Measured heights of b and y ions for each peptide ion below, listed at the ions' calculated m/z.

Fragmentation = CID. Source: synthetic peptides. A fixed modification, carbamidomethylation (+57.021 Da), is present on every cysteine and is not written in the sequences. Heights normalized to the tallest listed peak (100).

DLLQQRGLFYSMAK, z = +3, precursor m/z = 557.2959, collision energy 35
175.099 <0.2> y3^2+
218.150 <0.4> y2
229.118 <13.8> b2
300.147 <1.8> y5^2+
342.202 <6.4> b3
349.190 <1.5> y3
373.681 <7.2> y6^2+
377.714 <3.5> b6^2+
406.225 <3.4> b7^2+
436.222 <4.7> y4
458.733 <1.4> y8^2+
462.767 <19.4> b8^2+
470.261 <4.3> b4
536.301 <8.5> b9^2+
536.784 <17.0> y9^2+
598.320 <1.9> b5
599.286 <11.8> y5
600.813 <17.0> y10^2+
617.833 <2.6> b10^2+
664.843 <59.4> y11^2+
721.385 <100.0> y12^2+
726.869 <0.5> b12^2+
746.354 <27.4> y6
754.421 <0.9> b6
762.387 <2.7> b13^2+
777.927 <0.9> y13^2+
811.442 <3.0> b7
859.438 <1.1> y7
916.460 <4.4> y8
924.526 <3.5> b8
1071.595 <0.7> b9

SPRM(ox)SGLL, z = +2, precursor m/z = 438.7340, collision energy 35
132.102 <10.8> y1
185.092 <1.0> b2
245.186 <6.4> y2
288.134 <0.4> b5^2+
302.207 <1.2> y3
316.645 <4.9> b6^2+
341.193 <6.1> b3
373.187 <100.0> b7^2+
389.239 <2.1> y4
395.218 <6.1> y7^2+
488.229 <3.9> b4
536.275 <1.2> y5
575.261 <5.7> b5
632.282 <18.4> b6
692.376 <2.8> y6
745.366 <77.6> b7
789.429 <0.1> y7

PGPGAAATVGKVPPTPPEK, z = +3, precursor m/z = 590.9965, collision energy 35
187.108 <2.0> y3^2+
252.134 <2.2> b3
276.155 <2.9> y2
286.158 <2.5> y5^2+
309.156 <4.0> b4
334.684 <5.9> y6^2+
373.208 <8.0> y3
380.193 <6.1> b5
383.211 <75.0> y7^2+
432.745 <3.8> y8^2+
451.230 <8.5> b6
454.253 <14.7> b11^2+
470.261 <12.8> y4
496.792 <9.9> y9^2+
503.788 <34.5> b12^2+
522.267 <11.7> b7
525.303 <17.9> y10^2+
552.314 <21.5> b13^2+
571.309 <23.0> y5
600.840 <5.1> b14^2+
623.315 <9.0> b8
625.361 <6.6> y12^2+
651.364 <11.7> b15^2+
660.880 <7.0> y13^2+
668.361 <18.6> y6
696.398 <20.8> y14^2+
699.891 <5.9> b16^2+
722.383 <10.3> b9
731.917 <9.6> y15^2+
748.417 <19.1> b17^2+
760.428 <10.9> y16^2+
765.414 <100.0> y7
779.405 <7.6> b10
808.954 <33.9> y17^2+
812.938 <10.7> b18^2+
837.465 <60.3> y18^2+
864.483 <11.4> y8
907.500 <14.5> b11
992.578 <1.8> y9
1006.568 <16.9> b12
1049.599 <5.2> y10
1103.621 <0.5> b13
1148.667 <1.3> y11
1200.674 <0.4> b14
1249.715 <0.1> y12
1320.752 <0.2> y13

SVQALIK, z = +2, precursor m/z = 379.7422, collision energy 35
147.113 <3.9> y1
187.108 <27.7> b2
260.197 <4.5> y2
286.692 <3.9> y5^2+
315.166 <4.4> b3
336.226 <1.4> y6^2+
373.281 <1.7> y3
386.203 <0.7> b4
444.318 <9.8> y4
499.287 <3.7> b5
572.377 <100.0> y5
612.372 <6.9> b6
671.445 <0.3> y6

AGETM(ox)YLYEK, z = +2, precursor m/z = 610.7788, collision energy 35
258.108 <22.4> b3
276.155 <17.4> y2
359.156 <9.3> b4
431.704 <1.9> y6^2+
439.219 <100.0> y3
482.228 <13.0> y7^2+
506.192 <23.5> b5
546.750 <18.0> y8^2+
552.303 <26.9> y4
575.260 <22.7> y9^2+
669.255 <10.1> b6
715.366 <63.9> y5
782.339 <46.2> b7
862.401 <31.3> y6
945.402 <21.9> b8
963.449 <63.8> y7
1074.445 <23.2> b9
1092.492 <8.3> y8
1149.513 <2.0> y9